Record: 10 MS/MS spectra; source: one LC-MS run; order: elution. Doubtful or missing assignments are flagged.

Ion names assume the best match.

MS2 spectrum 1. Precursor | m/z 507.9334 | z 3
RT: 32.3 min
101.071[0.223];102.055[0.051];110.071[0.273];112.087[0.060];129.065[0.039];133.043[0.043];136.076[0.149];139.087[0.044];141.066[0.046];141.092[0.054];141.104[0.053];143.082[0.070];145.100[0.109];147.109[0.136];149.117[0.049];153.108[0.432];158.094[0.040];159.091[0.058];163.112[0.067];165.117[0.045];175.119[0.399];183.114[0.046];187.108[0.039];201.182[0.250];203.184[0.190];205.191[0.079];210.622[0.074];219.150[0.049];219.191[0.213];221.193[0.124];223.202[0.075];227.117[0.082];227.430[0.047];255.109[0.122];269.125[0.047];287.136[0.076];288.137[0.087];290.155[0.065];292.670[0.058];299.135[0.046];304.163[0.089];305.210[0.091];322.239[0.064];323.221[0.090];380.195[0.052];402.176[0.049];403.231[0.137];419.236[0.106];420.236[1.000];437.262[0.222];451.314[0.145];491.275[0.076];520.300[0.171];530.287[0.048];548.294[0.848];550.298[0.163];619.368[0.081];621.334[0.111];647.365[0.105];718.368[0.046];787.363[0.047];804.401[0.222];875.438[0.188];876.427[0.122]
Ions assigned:
175.119 y1+
304.163 y2+
403.231 y3+
550.298 y4+
621.334 y5+
804.401 y7+
875.438 y8+
420.236 b1+
548.294 b2+
647.365 b3+
158.094 y1-NH3+
287.136 y2-NH3+
787.363 y7-NH3+
530.287 b2-H2O+
520.300 a2+
619.368 a3+
141.066 S[-18.0106]A internal
255.109 ANS[-18.0106] internal
402.176 NS[-18.0106]AF internal
101.071 imm Q
102.055 imm E
112.087 imm R-NH3
305.210 intact tag
Call: [+304.2054]-DQVANS[-18.0106]AFVER
Probability correct: 90%
Modified residues: an iTRAQ 8-plex tag on the N-terminus and dehydration on S6; Formula: C59[13C]7H104N19[15N]O21; Cleavages seen: 9 of 10

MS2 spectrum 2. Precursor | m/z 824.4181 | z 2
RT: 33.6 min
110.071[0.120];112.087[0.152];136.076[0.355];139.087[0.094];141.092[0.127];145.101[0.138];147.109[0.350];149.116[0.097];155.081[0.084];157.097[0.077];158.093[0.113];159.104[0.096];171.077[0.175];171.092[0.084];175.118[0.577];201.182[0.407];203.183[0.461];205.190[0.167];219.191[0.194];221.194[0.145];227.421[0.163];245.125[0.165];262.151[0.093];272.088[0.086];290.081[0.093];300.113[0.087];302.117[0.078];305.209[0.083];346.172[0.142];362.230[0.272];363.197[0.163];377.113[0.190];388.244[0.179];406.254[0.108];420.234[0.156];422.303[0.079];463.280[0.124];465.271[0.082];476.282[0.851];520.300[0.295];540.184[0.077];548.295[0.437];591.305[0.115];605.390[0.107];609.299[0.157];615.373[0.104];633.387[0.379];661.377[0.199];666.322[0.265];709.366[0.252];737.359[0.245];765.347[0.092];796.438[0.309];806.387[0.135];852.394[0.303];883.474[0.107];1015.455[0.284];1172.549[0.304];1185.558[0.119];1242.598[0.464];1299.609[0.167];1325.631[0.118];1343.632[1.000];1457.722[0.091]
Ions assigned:
175.118 y1+
262.151 y2+
363.197 y3+
476.282 y4+
591.305 y5+
765.347 y6+
852.394 y7+
1015.455 y8+
1185.558 y10+
1242.598 y11+
406.254 b1+
463.280 b2+
520.300 b3+
633.387 b4+
796.438 b5+
883.474 b6+
1172.549 b8+
158.093 y1-NH3+
245.125 y2-NH3+
346.172 y3-NH3+
615.373 b4-H2O+
605.390 a4+
290.081 C[+71.0371]D internal
377.113 SC[+71.0371]D internal
112.087 imm R-NH3
136.076 imm Y
305.209 intact tag
Call: [+304.2054]-TGGLYSC[+71.0371]DITSR
Probability correct: 90%
Modified residues: an iTRAQ 8-plex tag on the N-terminus and propionamide on C7; Formula: C62[13C]7H114N19[15N]O24S; Cleavages seen: 11 of 11

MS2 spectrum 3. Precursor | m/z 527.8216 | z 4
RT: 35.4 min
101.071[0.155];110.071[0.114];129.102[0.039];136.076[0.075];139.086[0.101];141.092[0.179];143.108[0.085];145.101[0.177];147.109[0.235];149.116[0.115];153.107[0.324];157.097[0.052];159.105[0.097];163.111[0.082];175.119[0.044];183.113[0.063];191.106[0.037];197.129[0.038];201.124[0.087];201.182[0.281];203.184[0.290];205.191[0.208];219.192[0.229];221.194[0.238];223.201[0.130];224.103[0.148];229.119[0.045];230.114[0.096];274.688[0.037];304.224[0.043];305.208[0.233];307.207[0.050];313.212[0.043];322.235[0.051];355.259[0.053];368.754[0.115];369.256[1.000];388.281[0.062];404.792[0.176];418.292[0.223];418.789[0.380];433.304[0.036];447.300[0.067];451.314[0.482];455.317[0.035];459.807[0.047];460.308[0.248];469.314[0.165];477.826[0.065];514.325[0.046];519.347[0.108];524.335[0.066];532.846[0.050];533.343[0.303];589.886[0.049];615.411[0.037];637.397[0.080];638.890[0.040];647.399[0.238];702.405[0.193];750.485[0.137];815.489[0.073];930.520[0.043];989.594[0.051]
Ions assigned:
451.314 y1+
274.688 y2++
702.405 y4+
815.489 y5+
930.520 y6+
369.256 b1++
418.789 b2++
469.314 b3++
533.343 b4++
589.886 b5++
647.399 b6++
433.304 y1-H2O+
460.308 b3-H2O++
524.335 b4-H2O++
638.890 b6-NH3++
101.071 imm Q
Call: [+304.2054]-K[+304.2054]VTQLDLD[-18.0106]GPK[+304.2054]
Probability correct: 85%
Modified residues: an iTRAQ 8-plex tag on the N-terminus, an iTRAQ 8-plex tag on K1, dehydration on D8 and an iTRAQ 8-plex tag on K11; Formula: C74[13C]21H162N23[15N]3O26; Cleavages seen: 9 of 10

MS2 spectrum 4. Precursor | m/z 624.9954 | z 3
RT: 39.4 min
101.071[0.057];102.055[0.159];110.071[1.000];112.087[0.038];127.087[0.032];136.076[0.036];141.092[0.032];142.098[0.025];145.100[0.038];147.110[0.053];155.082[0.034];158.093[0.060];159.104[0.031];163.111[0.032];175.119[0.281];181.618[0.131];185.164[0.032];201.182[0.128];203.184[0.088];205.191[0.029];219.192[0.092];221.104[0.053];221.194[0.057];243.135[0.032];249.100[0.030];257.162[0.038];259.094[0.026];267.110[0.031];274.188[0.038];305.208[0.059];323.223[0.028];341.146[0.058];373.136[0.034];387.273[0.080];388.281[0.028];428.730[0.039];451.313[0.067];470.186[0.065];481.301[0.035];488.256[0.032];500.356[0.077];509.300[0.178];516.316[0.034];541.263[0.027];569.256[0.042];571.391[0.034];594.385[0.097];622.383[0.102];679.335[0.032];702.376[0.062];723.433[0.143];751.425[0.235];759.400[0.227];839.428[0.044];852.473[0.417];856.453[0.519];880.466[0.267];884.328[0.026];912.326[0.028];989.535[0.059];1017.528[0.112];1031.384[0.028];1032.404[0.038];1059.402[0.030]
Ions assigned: no ion series assigned
Call: unknown

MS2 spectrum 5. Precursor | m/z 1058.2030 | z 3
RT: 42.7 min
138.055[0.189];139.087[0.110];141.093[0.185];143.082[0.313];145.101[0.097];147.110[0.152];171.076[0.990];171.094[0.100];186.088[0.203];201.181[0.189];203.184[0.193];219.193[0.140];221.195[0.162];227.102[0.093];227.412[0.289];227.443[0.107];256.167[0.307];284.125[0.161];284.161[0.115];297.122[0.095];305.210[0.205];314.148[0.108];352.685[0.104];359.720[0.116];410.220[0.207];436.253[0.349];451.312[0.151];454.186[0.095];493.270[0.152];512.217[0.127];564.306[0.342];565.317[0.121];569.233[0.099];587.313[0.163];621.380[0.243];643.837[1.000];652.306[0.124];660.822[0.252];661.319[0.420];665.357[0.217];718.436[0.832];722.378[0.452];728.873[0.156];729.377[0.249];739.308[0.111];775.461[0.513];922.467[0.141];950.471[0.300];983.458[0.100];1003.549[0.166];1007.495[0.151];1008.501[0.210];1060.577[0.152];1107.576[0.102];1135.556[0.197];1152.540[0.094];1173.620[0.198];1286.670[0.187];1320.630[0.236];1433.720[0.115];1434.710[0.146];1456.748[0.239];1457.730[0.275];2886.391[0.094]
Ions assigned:
451.312 y1+
621.380 y3+
718.436 y4+
359.720 y4++
775.461 y5+
1003.549 y7+
1060.577 y8+
1173.620 y9+
587.313 y9++
1286.670 y10+
643.837 y10++
1456.748 y12+
728.873 y12++
436.253 b1+
493.270 b2+
564.306 b3+
665.357 b4+
722.378 b5+
950.471 b7+
1007.495 b8+
1135.556 b9+
1320.630 b11+
1433.720 b12+
143.082 P[+15.9949]G-CO internal
171.076 P[+15.9949]G internal
186.088 GQ internal
227.102 P[+15.9949]P[+15.9949] internal
284.125 P[+15.9949]GP[+15.9949] internal
284.161 GIP[+15.9949] internal
512.217 P[+15.9949]P[+15.9949]GPM internal
569.233 P[+15.9949]P[+15.9949]GPMG internal
305.210 intact tag
729.377 y12++ isotope
Call: [+304.2054]-MGATGPMGQQGIP[+15.9949]GIP[+15.9949]GP[+15.9949]P[+15.9949]GPMGPP[+15.9949]GK[+304.2054]
Probability correct: 70%

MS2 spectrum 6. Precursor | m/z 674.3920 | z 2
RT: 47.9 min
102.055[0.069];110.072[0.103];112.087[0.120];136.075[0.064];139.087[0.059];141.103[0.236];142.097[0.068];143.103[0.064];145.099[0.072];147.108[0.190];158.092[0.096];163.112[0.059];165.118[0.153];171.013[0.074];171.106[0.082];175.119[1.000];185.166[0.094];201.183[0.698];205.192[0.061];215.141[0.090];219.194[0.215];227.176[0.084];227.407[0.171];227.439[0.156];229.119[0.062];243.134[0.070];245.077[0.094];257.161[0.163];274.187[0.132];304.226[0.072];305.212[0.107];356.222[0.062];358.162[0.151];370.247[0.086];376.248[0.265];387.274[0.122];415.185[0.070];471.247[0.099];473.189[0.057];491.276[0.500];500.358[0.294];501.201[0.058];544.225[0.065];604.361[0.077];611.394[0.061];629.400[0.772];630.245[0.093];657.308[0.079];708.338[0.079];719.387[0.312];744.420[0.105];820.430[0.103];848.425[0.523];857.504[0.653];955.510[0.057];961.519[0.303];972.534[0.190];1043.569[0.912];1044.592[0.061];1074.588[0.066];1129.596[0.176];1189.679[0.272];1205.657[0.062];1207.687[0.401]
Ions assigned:
175.119 y1+
274.187 y2+
387.274 y3+
500.358 y4+
629.400 y5+
744.420 y6+
857.504 y7+
972.534 y8+
376.248 b1+
491.276 b2+
604.361 b3+
719.387 b4+
848.425 b5+
961.519 b6+
1074.588 b7+
158.092 y1-NH3+
257.161 y2-NH3+
370.247 y3-NH3+
611.394 y5-H2O+
955.510 y8-NH3+
820.430 a5+
227.176 LL internal
229.119 DL internal
243.134 EL internal
245.077 DE internal
358.162 LDE internal
471.247 LDEL internal
473.189 DLDE internal
102.055 imm E
112.087 imm R-NH3
305.212 intact tag
Call: [+304.2054]-ADLDELLVR
Probability correct: 99%
Modified residues: an iTRAQ 8-plex tag on the N-terminus; Formula: C52[13C]7H102N15[15N]O19; Cleavages seen: 8 of 8; Cleavage: one end was not made by the enzyme

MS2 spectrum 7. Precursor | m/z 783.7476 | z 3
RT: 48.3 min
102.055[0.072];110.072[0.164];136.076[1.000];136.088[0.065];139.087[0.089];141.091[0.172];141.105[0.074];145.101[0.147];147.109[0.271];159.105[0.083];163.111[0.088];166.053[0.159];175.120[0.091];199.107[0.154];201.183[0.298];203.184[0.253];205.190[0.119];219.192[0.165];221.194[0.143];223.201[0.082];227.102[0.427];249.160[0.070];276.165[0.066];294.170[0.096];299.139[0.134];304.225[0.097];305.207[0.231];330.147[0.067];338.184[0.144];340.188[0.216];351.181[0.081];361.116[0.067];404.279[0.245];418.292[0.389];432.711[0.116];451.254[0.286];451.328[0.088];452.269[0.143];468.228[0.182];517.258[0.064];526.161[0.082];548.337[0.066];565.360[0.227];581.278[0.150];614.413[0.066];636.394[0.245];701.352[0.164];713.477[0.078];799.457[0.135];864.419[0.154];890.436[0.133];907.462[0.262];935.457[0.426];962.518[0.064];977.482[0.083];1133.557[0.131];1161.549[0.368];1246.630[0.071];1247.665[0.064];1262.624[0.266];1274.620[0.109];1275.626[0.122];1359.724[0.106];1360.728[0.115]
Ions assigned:
565.360 y2+
636.394 y3+
799.457 y4+
962.518 y5+
294.170 b2+
701.352 b5+
351.181 b5++
864.419 b6+
432.711 b6++
935.457 b7+
468.228 b7++
1161.549 b9+
581.278 b9++
1274.620 b10+
548.337 y2-NH3+
907.462 a7+
1133.557 a9+
1246.630 a10+
340.188 PEL internal
102.055 imm E
110.072 imm H
136.076 imm Y
1275.626 b10+ isotope
Call: RHPYFYAPELLYYANK[+304.2054]
Probability correct: 99%
Modified residues: an iTRAQ 8-plex tag on K16; Formula: C107[13C]7H161N26[15N]O27; Cleavages seen: 10 of 15

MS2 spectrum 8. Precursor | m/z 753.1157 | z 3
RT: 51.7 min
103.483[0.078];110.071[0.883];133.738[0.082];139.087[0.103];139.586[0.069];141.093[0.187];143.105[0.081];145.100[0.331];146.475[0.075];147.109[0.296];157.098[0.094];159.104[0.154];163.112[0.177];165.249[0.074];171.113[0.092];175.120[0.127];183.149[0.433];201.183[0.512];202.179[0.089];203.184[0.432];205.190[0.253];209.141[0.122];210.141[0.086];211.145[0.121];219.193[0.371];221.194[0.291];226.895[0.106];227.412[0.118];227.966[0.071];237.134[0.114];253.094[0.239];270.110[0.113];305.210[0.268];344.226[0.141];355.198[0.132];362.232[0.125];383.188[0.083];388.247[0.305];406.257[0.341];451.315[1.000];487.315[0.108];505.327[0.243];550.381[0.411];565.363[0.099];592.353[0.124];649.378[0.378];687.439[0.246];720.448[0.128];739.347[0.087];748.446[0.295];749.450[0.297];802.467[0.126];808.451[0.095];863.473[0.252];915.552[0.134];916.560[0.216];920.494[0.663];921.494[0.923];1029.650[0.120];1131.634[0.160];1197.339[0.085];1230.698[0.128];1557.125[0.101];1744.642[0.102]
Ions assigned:
451.315 y1+
550.381 y2+
687.439 y3+
344.226 y3++
802.467 y4+
915.552 y5+
406.257 b1+
505.327 b2+
592.353 b3+
649.378 b4+
748.446 b5+
863.473 b6+
920.494 b7+
487.315 b2-H2O+
720.448 a5+
383.188 N[+0.9840]GPL internal
110.071 imm H
305.210 intact tag
Call: [+304.2054]-TVSGVN[+0.9840]GPLVILDHVK[+304.2054]
Probability correct: 90%
Modified residues: an iTRAQ 8-plex tag on the N-terminus, deamidation on N6 and an iTRAQ 8-plex tag on K16; Formula: C88[13C]14H173N25[15N]2O29; Cleavages seen: 12 of 15

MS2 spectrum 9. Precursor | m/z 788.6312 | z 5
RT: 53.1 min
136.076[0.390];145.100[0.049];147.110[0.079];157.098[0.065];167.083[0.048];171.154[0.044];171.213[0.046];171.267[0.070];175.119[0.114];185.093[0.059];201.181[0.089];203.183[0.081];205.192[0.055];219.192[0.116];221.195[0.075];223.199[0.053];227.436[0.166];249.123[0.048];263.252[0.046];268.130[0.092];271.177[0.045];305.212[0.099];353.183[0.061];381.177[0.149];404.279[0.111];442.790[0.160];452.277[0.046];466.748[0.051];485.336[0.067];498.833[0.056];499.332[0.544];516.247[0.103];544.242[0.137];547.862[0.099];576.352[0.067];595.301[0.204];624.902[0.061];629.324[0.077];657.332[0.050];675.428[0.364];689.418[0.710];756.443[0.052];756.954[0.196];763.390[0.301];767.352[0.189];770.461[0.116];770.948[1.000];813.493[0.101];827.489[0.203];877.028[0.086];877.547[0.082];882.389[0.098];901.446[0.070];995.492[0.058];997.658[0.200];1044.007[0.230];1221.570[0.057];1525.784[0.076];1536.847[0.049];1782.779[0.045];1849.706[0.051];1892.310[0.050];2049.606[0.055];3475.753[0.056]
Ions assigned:
175.119 y1+
595.301 y4+
767.352 y6+
882.389 y7+
1525.784 y10+
763.390 y10++
901.446 y12++
995.492 y14++
1044.007 y15++
452.277 b1+
442.790 b2++
997.658 b3+
499.332 b3++
547.862 b4++
624.902 b6++
689.418 b7++
770.948 b8++
827.489 b9++
877.028 b10++
271.177 y2-NH3+
157.098 PS-CO internal
167.083 PS-H2O internal
185.093 PS internal
249.123 TF internal
381.177 PPGE internal
544.242 PPGEY internal
136.076 imm Y
305.212 intact tag
Call: [+304.2054]-FK[+304.2054]LPPGEYIVVPSTFEPNK[+304.2054]DGDFC[+57.0215]IR isolated at M+1
Probability correct: 99%
Modified residues: an iTRAQ 8-plex tag on the N-terminus, an iTRAQ 8-plex tag on K2, an iTRAQ 8-plex tag on K19 and carbamidomethylation on C24; Formula: C161[13C]21H281N42[15N]3O49S; Cleavages seen: 17 of 25

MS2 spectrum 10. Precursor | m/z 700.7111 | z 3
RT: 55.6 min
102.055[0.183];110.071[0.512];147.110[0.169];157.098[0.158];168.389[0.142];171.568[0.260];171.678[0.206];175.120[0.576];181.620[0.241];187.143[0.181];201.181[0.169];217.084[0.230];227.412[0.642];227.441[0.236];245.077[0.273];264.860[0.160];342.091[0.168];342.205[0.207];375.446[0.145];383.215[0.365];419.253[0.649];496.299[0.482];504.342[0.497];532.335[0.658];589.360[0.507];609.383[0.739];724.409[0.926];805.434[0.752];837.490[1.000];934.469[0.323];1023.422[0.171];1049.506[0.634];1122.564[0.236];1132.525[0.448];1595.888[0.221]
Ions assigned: no ion series assigned
Call: no confident match

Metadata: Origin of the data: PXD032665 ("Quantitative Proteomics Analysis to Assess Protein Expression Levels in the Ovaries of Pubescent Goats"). The sample originates from Capra hircus. Recorded for this sample: strain: Anhui white goat; material: ovary; itraq mix: prepubertal and pubertal ovaries. The digesting enzyme was trypsin. The spectra were recorded on Q Exactive HF.